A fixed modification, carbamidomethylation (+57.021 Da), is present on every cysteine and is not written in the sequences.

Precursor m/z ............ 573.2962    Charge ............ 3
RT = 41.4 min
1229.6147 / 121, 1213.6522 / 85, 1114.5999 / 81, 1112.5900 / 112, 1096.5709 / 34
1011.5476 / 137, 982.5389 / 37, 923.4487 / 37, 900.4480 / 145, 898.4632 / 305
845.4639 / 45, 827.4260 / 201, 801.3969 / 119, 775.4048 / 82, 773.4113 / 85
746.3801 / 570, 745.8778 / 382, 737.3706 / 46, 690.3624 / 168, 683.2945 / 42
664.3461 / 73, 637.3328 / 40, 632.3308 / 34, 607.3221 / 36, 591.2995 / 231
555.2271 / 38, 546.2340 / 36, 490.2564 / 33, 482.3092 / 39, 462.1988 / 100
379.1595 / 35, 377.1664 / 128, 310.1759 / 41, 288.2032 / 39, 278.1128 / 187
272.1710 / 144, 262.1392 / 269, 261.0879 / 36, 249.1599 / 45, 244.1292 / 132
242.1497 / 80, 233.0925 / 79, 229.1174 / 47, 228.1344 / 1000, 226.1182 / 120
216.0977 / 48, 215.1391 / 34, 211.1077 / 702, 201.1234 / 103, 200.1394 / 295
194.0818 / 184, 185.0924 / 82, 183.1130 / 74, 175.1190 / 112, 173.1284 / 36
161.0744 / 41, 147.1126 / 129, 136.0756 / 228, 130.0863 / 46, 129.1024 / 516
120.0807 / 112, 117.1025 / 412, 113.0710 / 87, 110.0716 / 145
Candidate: VQYNTTIAHVTLDKD 99%
Modifications: none; Monoisotopic mass: 1716.8683 Da; Mass error: -0.9 ppm; Matched intensity: 64%; Cleavages seen: 11 of 14; Precursor neutral mass: 1716.867 Da; Stretches of unproven order: V1-Q2, T11-L12, K14-D15
Interpreted peaks:
228.1344 b2+
211.1077 b2-NH3+
746.3801 y13++ isotope
745.8778 y13++
898.4632 y8+
200.1394 a2+
262.1392 y2+
591.2995 y5+
136.0756 imm(Y)
827.4260 y7+
278.1128 internal-YN
690.3624 y6+
110.0716 imm(H)
1011.5476 y9+
244.1292 y2-H2O+
377.1664 y3+
801.3969 y14-NH3++
1112.5900 y10+
201.1234 internal-VT
1213.6522 y11+
183.1130 internal-VT-H2O
664.3461 y12++
216.0977 internal-NT
229.1174 internal-LD
737.3706 y13-NH3++
173.1284 internal-VT-CO
607.3221 y11++
379.1595 internal-YNT
215.1391 internal-TI

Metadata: Species sampled: Homo sapiens. MS/MS fragmentation: HCD.